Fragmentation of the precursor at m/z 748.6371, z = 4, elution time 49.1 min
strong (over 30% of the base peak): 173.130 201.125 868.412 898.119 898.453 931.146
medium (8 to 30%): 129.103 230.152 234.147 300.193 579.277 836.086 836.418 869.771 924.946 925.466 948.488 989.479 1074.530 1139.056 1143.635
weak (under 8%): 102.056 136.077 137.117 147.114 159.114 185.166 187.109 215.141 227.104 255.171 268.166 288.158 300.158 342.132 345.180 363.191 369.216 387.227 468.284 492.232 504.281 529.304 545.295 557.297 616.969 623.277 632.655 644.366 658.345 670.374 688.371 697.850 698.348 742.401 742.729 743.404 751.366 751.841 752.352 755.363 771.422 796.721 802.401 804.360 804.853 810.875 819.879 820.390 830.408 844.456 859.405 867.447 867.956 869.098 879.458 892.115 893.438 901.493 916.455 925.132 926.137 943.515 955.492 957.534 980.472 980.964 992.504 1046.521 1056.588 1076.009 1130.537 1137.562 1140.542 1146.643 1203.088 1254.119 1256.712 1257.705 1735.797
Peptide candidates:
  SLVSVTKEGLELPEDEEEKKKMEESK (99%)
Mods: none
Elemental formula: C127H215N31O49S
Precursor neutral mass: 2990.519 Da
Order not fixed by the main ion series: S1-L2
Explained peaks: 102.056 (E immonium) | 129.103 (y1-H2O+) | 147.114 (y1+) | 159.114 (int(VS-CO)) | 173.130 (a2+) | 187.109 (int(VS)) | 201.125 (b2+) | 227.104 (int(PE)) | 230.152 (int(TK)) | 234.147 (y2+) | 288.158 (int(SVT)) | 300.158 (int(EGL)) | 300.193 (b3+) | 342.132 (int(PED)) | 345.180 (y3-H2O+) | 363.191 (y3+) | 369.216 (b4-H2O+) | 387.227 (b4+) | 468.284 (b5-H2O+) | 492.232 (y4+) | 504.281 (y8++) | 579.277 (y14+++) | 616.969 (y15+++) | 623.277 (y5+) | 697.850 (y11++) | 698.348 (y11++ isotope) | 751.366 (y6+) | 755.363 (y12++) | 802.401 (y20+++) | 810.875 (y13-H2O++) | 819.879 (y13++) | 836.086 (y21+++) | 836.418 (y21+++ isotope) | 859.405 (y14-H2O++) | 868.412 (y14++) | 869.098 (y22+++) | 879.458 (y7+) | 898.119 (y23+++) | 898.453 (y23+++ isotope) | 901.493 (b9+) | 916.455 (y15-NH3++) | 924.946 (y15++) | 931.146 (y24+++) | 980.472 (y16-H2O++) | 980.964 (y16-NH3++) | 989.479 (y16++) | 1074.530 (y18++) | 1130.537 (y19-NH3++) | 1139.056 (y19++) | 1143.635 (b11+) | 1203.088 (y20++) | 1256.712 (b12+) | 1257.705 (b12+ isotope) | 1735.797 (y14+)

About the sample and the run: In terms of species, the sample is from Homo sapiens. Experimental condition: extract: whole proteome; method: triplex SILAC (light/medium/heavy), basic reversed-phase fractionation, Q Exactive; silac mix: light DMSO, medium lenalidomide 1 uM, heavy lenalidomide 10 uM; fraction: 17. The proteins underwent trypsin digestion. Fragmentation was done with HCD.